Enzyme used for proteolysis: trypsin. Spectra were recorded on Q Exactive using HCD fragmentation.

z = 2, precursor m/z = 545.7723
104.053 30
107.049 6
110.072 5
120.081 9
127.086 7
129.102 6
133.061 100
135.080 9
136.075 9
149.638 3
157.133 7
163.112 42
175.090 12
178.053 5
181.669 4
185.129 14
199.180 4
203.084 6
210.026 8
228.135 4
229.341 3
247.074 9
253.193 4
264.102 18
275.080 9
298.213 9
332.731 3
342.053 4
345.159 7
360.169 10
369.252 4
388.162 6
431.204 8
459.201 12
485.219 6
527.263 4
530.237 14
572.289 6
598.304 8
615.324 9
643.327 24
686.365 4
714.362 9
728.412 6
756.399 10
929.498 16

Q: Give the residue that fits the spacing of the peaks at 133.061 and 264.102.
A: The spacing of 131.041 matches methionine (M), whose residue mass is 131.040.

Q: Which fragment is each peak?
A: [(133.061, "y1"), (264.102, "y2"), (185.129, "b2"), (298.213, "b3"), (369.252, "b4"), (643.327, "b7"), (756.399, "b8"), (247.074, "y2-17"), (431.204, "y4-17"), (157.133, "a2"), (728.412, "a8"), (175.090, "internal AM-28"), (203.084, "internal AM"), (228.135, "internal GGI"), (275.080, "internal C(cam)GG"), (345.159, "internal LAC(cam)"), (388.162, "internal C(cam)GGI"), (104.053, "imm(M)")]

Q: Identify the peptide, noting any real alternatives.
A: LALAC(cam)GGIAMN
Confidence in the match: 0.99

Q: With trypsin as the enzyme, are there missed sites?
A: No missed cleavages.

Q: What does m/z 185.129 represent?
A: Identity of m/z 185.129: b2 - the first 2 residues (LA), charge 1+.

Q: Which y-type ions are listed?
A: y1 and y2.